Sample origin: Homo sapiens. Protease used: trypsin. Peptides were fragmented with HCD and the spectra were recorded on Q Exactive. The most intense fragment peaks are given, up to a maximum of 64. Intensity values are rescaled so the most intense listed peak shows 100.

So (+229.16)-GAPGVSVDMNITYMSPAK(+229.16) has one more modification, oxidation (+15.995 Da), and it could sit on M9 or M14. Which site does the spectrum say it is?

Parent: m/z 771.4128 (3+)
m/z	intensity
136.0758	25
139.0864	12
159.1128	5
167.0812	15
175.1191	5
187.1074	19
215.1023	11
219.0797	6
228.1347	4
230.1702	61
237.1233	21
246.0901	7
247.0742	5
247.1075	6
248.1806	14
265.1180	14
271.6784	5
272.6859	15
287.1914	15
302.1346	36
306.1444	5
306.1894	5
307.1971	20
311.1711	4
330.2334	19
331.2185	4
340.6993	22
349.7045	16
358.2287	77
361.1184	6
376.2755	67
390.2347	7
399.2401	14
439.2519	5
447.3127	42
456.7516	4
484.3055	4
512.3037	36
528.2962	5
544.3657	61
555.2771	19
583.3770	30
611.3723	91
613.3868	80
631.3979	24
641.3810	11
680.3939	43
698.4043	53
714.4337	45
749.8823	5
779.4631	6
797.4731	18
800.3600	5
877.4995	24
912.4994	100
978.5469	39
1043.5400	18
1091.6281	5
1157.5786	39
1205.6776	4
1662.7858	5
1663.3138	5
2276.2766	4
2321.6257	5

The location is M14: (+229.16)-GAPGVSVDMNITYM(+15.99)SPAK(+229.16). Checked against b9 at 1043.5400 and b10 at 1157.5786: M14 fits, no fit for M9.

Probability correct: 0.90
Fragment assignments: {"y1": 376.2755, "y2": 447.3127, "y3": 544.3657, "y3^2": 272.6859, "y4": 631.3979, "b1": 287.1914, "b2": 358.2287, "b4": 512.3037, "b5": 611.3723, "b6": 698.4043, "b7": 797.4731, "b8": 912.4994, "b9": 1043.5400, "b10": 1157.5786, "y4-H2O": 613.3868, "y4-H2O^2": 307.1971, "y5-CH4SO": 714.4337, "y6-CH4SO": 877.4995, "y7-CH4SO": 978.5469, "y8-CH4SO": 1091.6281, "y9-CH4SO": 1205.6776, "b6-H2O": 680.3939, "b7-H2O": 779.4631, "a2": 330.2334, "a4": 484.3055, "a5": 583.3770, "internal-VS-CO": 159.1128, "internal-VS": 187.1074, "internal-VD": 215.1023, "internal-DM-CO": 219.0797, "internal-NI": 228.1347, "internal-TY-CO": 237.1233, "internal-MN": 246.0901, "internal-DM": 247.0742, "internal-TY-H2O": 247.1075, "internal-TY": 265.1180, "internal-SVD": 302.1346, "internal-DMN": 361.1184, "internal-PGVSVD": 555.2771, "imm Y": 136.0758, "cleaved tag": 230.1702}